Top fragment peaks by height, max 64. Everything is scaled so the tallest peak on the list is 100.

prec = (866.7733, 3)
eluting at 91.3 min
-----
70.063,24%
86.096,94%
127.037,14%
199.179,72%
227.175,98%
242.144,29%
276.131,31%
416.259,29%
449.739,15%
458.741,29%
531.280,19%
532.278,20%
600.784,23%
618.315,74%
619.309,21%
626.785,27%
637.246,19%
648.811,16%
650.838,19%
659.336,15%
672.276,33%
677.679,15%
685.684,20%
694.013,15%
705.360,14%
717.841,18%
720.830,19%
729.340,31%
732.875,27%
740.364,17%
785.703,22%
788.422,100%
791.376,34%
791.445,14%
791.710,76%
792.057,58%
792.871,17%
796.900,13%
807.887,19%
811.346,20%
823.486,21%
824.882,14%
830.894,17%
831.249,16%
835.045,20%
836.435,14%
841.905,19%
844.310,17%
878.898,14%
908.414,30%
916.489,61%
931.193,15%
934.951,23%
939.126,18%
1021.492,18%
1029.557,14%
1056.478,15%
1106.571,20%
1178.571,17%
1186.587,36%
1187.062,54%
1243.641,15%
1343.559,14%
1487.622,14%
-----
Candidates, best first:
1. ILPADSEHSAIFQC[Carbamidomethyl]IQGLSDGALR (fairly confident)
Mods: carbamidomethylation on C14; Theoretical neutral mass: 2597.2908 Da; Precursor error: +2.8 ppm; Matched intensity: 50%; Backbone bonds with an ion: 11 of 23; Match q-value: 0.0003; Residues whose order the peaks leave open: P3-A10, G17-L18, G21-R24
Assignments:
- 416.259: y_4
- 531.280: y_5
- 618.315: y_6
- 788.422: y_8
- 916.489: y_9
- 458.741: y_9++
- 1029.557: y_10
- 659.336: y_12++
- 732.875: y_13++
- 1186.587: y_22++
- 791.376: y_22+++
- 227.175: b_2
- 1021.492: b_10
- 705.360: b_13++
- 841.905: b_15++
- 449.739: y_9-H2O++
- 199.179: a_2
- 276.131: internal FQ
- 70.063: immonium P
- 86.096: immonium L/I
- 791.710: y_22+++ iso1

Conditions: Origin (species): Morus alba. Sample conditions: material: suspension culture cells; extract: total protein, phenol extraction, tryptic digest. The digestion used trypsin. Peptides were fragmented with CID and the spectra were recorded on 6550 iFunnel Q-TOF LC/MS.